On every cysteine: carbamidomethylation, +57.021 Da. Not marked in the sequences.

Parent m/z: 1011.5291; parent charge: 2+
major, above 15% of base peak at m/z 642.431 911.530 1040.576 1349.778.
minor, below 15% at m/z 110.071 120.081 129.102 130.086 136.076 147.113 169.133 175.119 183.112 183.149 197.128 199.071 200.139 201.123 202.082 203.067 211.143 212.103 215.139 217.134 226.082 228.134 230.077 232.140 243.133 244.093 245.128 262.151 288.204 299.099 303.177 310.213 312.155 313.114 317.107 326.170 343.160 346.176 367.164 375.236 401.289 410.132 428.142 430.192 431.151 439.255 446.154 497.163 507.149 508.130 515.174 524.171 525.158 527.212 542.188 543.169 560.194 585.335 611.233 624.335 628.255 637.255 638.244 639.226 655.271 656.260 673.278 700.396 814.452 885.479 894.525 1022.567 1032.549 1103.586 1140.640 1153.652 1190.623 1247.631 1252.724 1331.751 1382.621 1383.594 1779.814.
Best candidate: ENSDNLPVLEPGDQLLIR
Match confidence: high, 99%
Elemental formula: C87H144N24O31
Precursor mass error: +0.4 ppm
Share of listed intensity explained: 73%
Bond coverage: 12 of 17
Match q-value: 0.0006
Identified fragments: y1 175.119 | y2 288.204 | y3 401.289 | y5 642.431 | y8 911.530 | y9 1040.576 | y10 1153.652 | y11 1252.724 | y12 1349.778 | b2 244.093 | b4 446.154 | b5 560.194 | b6 673.278 | y9-H2O 1022.567 | b2-H2O 226.082 | b3-H2O 313.114 | b4-H2O 428.142 | b5-H2O 542.188 | b5-NH3 543.169 | b6-H2O 655.271 | b6-NH3 656.260 | internal PV-CO 169.133 | internal LP-CO 183.149 | internal PV 197.128 | internal NL-CO 200.139 | internal NS 202.082 | internal SD 203.067 | internal LP 211.143 | internal LE-CO 215.139 | internal NL 228.134 | internal DN 230.077 | internal LE 243.133 | internal NSD-H2O 299.099 | internal LPV 310.213 | internal NSD 317.107 | internal DNL 343.160 | internal SDNL 430.192 | internal NSDN 431.151 | internal PVLE 439.255 | internal PGDQLL 624.335

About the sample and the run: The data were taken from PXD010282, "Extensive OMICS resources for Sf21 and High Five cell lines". Species in the dataset: Spodoptera frugiperda and Trichoplusia ni. Enzyme: trypsin. The software merged each recognised isotope cluster into one peak at charge 1.